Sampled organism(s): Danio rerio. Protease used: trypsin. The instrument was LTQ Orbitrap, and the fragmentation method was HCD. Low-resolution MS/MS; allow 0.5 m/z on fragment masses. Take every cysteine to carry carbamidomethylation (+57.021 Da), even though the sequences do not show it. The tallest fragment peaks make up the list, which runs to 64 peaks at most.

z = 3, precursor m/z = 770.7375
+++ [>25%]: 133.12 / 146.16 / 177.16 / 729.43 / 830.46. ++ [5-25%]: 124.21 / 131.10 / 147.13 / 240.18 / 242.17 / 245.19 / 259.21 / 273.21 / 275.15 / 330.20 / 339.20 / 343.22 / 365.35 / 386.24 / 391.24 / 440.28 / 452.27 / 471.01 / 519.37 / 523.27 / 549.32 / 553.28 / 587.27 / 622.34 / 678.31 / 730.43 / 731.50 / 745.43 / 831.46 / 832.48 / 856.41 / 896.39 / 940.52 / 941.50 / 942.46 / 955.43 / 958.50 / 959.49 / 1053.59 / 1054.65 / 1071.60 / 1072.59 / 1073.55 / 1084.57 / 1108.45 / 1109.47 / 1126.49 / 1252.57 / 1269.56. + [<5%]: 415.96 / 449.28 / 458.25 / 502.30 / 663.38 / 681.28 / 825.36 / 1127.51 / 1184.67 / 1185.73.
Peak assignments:
147.13  y_1+
391.24  y_3+
519.37  y_4+
729.43  y_6+
365.35  y_6++
830.46  y_7+
415.96  y_7++
958.50  y_8+
1071.60  y_9+
1184.67  y_10+
386.24  b_4+
549.32  b_5+
275.15  b_5++
678.31  b_6+
825.36  b_7+
896.39  b_8+
1126.49  b_10+
502.30  y_4-NH3+
940.52  y_8-H2O+
941.50  y_8-NH3+
1053.59  y_9-H2O+
240.18  b_3-H2O+
1108.45  b_10-H2O+
730.43  y_6+ iso1
831.46  y_7+ iso1
942.46  y_8-NH3+ iso1
959.49  y_8+ iso1
1109.47  b_10-H2O+ iso1
1127.51  b_10+ iso1
1185.73  y_10+ iso1
Proposed peptides:
#1 GSLQYEFATEILQTPIQLMK 50%
#2 GSLQYEFATEILQTPLQLMK 50%
The sequence fits with Ile and with Leu.